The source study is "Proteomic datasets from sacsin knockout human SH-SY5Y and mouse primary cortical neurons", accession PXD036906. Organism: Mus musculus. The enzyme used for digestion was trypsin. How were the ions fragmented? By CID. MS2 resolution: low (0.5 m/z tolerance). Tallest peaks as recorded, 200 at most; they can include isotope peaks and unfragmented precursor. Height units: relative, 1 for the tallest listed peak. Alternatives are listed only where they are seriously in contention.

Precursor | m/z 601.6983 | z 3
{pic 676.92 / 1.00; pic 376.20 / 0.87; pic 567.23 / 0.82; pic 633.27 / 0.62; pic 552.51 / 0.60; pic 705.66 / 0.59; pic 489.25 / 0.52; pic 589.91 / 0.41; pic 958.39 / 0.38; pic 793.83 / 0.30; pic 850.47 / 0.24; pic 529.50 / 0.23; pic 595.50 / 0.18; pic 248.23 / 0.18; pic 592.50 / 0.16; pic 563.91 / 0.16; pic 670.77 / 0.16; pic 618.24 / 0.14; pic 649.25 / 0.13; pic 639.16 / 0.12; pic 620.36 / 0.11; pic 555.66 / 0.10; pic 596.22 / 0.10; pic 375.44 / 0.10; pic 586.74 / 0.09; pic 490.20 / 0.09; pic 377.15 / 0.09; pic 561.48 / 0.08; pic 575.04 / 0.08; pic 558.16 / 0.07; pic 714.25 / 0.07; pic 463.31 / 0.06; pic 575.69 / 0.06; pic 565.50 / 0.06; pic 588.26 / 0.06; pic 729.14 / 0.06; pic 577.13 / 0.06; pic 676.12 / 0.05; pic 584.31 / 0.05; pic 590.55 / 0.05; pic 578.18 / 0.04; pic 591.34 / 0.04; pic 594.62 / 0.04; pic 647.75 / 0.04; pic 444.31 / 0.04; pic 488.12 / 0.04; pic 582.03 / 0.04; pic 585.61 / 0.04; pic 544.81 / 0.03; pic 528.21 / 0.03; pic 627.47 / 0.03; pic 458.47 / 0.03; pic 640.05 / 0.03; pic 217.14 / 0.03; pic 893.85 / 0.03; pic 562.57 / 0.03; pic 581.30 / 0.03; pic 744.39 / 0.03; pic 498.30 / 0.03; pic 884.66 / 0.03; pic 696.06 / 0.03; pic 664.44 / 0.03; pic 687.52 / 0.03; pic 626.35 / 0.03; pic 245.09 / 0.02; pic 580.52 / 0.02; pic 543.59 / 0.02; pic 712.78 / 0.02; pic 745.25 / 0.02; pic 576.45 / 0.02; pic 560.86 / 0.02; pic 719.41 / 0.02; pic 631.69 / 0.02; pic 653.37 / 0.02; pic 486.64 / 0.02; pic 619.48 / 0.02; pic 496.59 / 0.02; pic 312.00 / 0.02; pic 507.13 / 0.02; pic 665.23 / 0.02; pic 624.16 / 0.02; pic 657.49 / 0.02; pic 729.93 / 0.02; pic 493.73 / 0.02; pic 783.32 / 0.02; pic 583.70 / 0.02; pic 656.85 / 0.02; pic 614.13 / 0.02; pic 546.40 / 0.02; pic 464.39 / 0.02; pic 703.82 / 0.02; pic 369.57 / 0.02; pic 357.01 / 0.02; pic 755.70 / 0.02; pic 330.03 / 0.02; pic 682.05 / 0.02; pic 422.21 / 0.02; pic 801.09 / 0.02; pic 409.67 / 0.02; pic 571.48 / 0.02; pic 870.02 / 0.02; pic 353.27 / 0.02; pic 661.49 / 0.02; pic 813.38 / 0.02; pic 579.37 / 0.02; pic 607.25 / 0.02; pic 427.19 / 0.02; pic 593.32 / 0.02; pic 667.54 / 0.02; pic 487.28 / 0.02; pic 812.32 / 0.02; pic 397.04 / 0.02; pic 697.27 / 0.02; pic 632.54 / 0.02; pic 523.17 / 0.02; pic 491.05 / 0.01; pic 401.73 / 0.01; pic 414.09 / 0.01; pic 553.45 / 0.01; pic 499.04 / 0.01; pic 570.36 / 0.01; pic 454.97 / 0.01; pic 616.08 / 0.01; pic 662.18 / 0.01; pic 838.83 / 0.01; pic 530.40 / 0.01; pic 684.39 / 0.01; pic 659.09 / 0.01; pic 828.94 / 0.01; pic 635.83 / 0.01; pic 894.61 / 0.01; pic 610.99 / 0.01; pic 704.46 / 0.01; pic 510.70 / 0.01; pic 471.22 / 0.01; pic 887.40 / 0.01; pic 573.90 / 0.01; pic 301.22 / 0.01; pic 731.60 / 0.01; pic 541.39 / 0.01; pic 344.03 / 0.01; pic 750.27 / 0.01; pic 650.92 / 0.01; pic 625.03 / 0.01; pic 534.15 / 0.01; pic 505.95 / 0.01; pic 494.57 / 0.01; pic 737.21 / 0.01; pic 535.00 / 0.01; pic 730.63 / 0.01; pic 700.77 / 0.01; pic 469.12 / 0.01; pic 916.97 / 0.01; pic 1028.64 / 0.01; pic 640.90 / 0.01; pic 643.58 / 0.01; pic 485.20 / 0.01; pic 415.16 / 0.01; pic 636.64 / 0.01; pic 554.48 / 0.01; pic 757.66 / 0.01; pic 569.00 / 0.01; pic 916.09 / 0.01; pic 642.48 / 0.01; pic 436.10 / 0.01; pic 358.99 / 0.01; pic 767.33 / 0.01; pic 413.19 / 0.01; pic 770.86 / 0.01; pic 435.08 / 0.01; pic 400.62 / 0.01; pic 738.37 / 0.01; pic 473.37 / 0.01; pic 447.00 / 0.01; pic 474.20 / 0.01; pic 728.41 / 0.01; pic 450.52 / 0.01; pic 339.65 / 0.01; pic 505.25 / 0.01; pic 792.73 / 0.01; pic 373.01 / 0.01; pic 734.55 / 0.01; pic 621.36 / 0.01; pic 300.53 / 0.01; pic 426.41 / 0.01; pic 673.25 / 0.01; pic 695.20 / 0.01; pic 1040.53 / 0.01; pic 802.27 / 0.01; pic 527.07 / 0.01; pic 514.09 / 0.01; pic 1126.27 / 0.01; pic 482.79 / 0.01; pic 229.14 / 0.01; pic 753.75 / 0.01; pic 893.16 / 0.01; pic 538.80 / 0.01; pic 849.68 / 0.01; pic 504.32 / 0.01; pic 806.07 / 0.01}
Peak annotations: 376.20 y1 +K[+229.1629] | 463.31 y2 +S | 444.31 y6^2 | 563.91 b8^2 | 620.36 b9^2 +L | 670.77 b10^2 +T | 705.66 b11-H2O^2 | 377.15 y1 M+1 | 464.39 y2 M+1
Proposed sequence: [+229.1629]-LIVNC[+57.0215]SPLLTSK[+229.1629] [probable, 90%]
Mods: a TMT 6/10/11-plex tag on the N-terminus, carbamidomethylation on C5 and a TMT 6/10/11-plex tag on K12; Elemental formula: C75[13C]8H145N17[15N]2O22S; Calculated monoisotopic mass: 1802.0741 Da; Precursor mass error: -0.6 ppm; Matched intensity: 18%; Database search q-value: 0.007; Protein: Putative pre-mRNA-splicing factor ATP-dependent RNA helicase DHX32 (Dhx32, Q8BZS9); Location: 213-224; Taxon: Mus musculus; Measured neutral mass: 1802.073 Da; Order taken from the database: L1-S6, P7-L8